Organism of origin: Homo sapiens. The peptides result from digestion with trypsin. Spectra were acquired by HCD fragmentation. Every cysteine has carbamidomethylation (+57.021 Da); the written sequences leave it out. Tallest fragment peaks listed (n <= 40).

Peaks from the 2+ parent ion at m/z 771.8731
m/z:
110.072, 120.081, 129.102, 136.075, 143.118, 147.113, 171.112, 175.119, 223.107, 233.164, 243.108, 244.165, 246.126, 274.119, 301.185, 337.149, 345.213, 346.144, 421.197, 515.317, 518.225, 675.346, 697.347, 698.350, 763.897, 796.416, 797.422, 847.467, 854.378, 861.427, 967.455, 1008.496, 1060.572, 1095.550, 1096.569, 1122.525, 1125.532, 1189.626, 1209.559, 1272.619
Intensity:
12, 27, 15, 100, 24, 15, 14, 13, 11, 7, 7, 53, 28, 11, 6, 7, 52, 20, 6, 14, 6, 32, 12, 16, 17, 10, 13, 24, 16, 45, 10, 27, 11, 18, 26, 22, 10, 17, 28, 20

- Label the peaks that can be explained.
  Imm-F = 120.081 | y1-H2O = 129.102 | Imm-Y = 136.075 | a2 = 143.118 | y1 = 147.113 | b2 = 171.112 | y2 = 244.165 | y3 = 345.213 | y5 = 515.317 | b5-NH3 = 518.225 | y6 = 675.346 | y7 = 861.427 | y8 = 1008.496 | y10 = 1209.559

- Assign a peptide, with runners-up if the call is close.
  GLYSNFWCGITPK (0.99)

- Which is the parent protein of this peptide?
  Procollagen galactosyltransferase 2 (COLGALT2, Q8IYK4), residues 197 to 209.

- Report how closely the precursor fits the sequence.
  The deviation from the calculated m/z of 771.8741 is -1.3 ppm.

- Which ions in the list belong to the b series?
  b2.

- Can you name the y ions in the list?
  y1, y2, y3, y5, y6, y7, y8 and y10.